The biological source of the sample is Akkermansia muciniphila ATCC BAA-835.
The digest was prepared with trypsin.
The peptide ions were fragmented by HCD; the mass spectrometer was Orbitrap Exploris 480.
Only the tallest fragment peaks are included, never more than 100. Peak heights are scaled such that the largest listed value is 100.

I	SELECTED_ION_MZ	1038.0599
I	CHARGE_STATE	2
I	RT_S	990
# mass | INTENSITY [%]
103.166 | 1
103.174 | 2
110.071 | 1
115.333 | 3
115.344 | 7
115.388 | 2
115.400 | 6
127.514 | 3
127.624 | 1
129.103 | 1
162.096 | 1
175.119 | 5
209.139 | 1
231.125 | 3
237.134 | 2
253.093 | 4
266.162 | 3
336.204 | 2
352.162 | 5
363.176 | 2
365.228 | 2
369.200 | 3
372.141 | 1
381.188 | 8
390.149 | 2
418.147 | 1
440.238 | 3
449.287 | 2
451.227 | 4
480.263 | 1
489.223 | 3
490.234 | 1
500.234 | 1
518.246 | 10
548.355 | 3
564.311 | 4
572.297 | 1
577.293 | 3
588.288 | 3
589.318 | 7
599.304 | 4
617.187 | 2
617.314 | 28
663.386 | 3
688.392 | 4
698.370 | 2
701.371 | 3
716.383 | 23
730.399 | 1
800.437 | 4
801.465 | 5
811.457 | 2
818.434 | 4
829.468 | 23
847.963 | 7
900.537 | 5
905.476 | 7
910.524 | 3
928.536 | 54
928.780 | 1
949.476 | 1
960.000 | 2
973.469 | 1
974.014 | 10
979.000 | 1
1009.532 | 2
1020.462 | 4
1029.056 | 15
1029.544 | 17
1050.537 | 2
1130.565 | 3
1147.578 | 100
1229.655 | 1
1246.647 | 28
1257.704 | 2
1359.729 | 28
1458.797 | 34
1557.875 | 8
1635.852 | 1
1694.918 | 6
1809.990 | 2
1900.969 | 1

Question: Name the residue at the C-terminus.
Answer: R = arginine.

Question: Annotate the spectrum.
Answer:
175.12: y1 +R
369.20: y3 +GH
440.24: y4 +A
577.29: y5 +H
818.43: y8 +GAL
949.48: y9 +M
1050.54: y10 +T
1147.58: y11 +P
1246.65: y12 +V
1359.73: y13 +L
1458.80: y14 +V
1557.88: y15 +V
1694.92: y16 +H
847.96: y16^2+
905.48: y17^2+ +D
974.01: y18^2+ +H
266.16: b2 +KH
381.19: b3 +D
518.25: b4 +H
617.31: b5 +V
716.38: b6 +V
829.47: b7 +L
928.54: b8 +V
1635.85: b15
1900.97: b18 +AGH
1130.57: y11-NH3
363.18: b3-H2O
500.23: b4-H2O
599.30: b5-H2O
698.37: b6-H2O
811.46: b7-H2O
910.52: b8-H2O
589.32: a5
688.39: a6
900.54: a8
1029.06: p-H2O^2+
1029.54: p-NH3^2+
209.14: int HV-CO
237.13: int HV
253.09: int HD
336.20: int HVV
352.16: int DHV
390.15: int HDH
449.29: int HVVL
451.23: int DHVV
489.22: int HDHV
110.07: H immonium

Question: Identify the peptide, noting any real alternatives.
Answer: KHDHVVLVPTMGALHAGHR
Confidence in the match: almost certain

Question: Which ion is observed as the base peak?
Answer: The peak at m/z 1147.578 is y11: the last 11 residues (PTMGALHAGHR), charge 1+.

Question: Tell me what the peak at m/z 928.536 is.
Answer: m/z 928.536, ion b8, the first 8 residues (KHDHVVLV), charge 1+.

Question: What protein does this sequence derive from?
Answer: Pantothenate synthetase (panC, B2UND0), residues 20 to 38.

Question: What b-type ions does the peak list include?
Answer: b2, b3, b4, b5, b6, b7, b8, b15 and b18.